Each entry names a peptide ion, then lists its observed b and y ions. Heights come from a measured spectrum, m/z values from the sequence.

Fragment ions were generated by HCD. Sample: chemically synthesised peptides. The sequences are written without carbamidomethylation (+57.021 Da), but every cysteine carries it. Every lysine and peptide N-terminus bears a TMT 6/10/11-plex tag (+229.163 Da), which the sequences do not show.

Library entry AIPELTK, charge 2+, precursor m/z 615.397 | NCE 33
301.207:63 b1; 376.276:12 y1; 408.755:6 y5++; 414.291:100 b2; 465.297:2 y6++;
477.323:9 y2; 590.407:9 y3; 640.387:5 b4; 719.450:2 y4; 753.471:2 b5;
816.503:51 y5; 854.518:1 b6; 929.587:5 y6

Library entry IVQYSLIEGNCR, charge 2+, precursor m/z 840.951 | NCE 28
175.119:15 y1; 335.150:5 y2; 343.254:100 b1; 442.323:61 b2; 449.193:3 y3;
506.214:69 y4; 570.381:42 b3; 635.257:15 y5; 733.445:24 b4; 748.341:12 y6;
820.477:23 b5; 861.425:12 y7; 933.561:22 b6; 948.457:22 y8; 1046.645:19 b7;
1111.520:21 y9; 1175.687:24 b8; 1232.709:3 b9; 1239.579:24 y10; 1338.647:40 y11;
1346.752:2 b10; 1506.782:2 b11

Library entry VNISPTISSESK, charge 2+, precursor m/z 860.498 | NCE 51
329.239:78 b1; 376.276:12 y1; 443.282:100 b2; 463.308:13 y2; 556.366:11 b3;
592.350:3 y3; 643.398:8 b4; 679.382:2 y4; 766.414:3 y5

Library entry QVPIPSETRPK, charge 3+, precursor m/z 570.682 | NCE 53
237.168:3 y2++; 358.229:100 b1; 365.742:4 y4++; 376.276:14 y1; 457.297:43 b2;
473.328:37 y2; 522.306:2 y7++; 554.350:3 b3; 667.434:3 b4; 730.477:3 y4;
1043.605:5 y7; 1253.741:1 y9